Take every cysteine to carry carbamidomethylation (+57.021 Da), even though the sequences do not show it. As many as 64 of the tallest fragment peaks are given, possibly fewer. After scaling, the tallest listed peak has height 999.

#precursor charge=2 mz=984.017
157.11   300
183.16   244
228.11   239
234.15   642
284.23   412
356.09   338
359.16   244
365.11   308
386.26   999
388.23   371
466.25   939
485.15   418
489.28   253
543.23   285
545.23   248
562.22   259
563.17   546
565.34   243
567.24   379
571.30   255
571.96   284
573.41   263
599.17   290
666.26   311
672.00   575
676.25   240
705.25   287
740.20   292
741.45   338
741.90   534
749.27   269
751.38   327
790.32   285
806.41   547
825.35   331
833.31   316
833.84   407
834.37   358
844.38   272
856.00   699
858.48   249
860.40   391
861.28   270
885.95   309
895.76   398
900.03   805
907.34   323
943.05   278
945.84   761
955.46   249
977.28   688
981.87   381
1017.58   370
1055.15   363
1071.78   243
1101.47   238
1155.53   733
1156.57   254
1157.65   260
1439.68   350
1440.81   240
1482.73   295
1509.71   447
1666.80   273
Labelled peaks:
- 234.15: y2
- 365.11: y3
- 466.25: y4
- 565.34: y5
- 806.41: y7
- 1155.53: y10
- 741.45: y13++
- 833.84: y15++
- 751.38: b14++
- 676.25: y6-NH3
- 284.23: b3-H2O
- 1156.57: y10 13C
Interpretation: STLPSPNDHVILQVTMSK (0.90)
Modifications: none | Calculated mass: 1966.0194 Da | Intensity explained: 22% | Cleavages seen: 8 of 17 | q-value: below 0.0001 | Protein match: Extracellular solute-binding protein, family 3 (Tery_1998, Q113S7) | Position in protein: 209-226 | Taxon: Trichodesmium erythraeum | Precursor neutral mass: 1966.019 Da

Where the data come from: The sample was taken from Trichodesmium erythraeum IMS101. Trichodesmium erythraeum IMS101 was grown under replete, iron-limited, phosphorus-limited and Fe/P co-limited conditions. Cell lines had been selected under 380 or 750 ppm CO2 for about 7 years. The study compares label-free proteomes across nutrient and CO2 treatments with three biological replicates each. Conditions of this sample: strain: IMS101. Enzyme used for proteolysis: trypsin. Instrument of acquisition: Orbitrap Fusion. Low-resolution MS/MS; allow 0.5 m/z on fragment masses.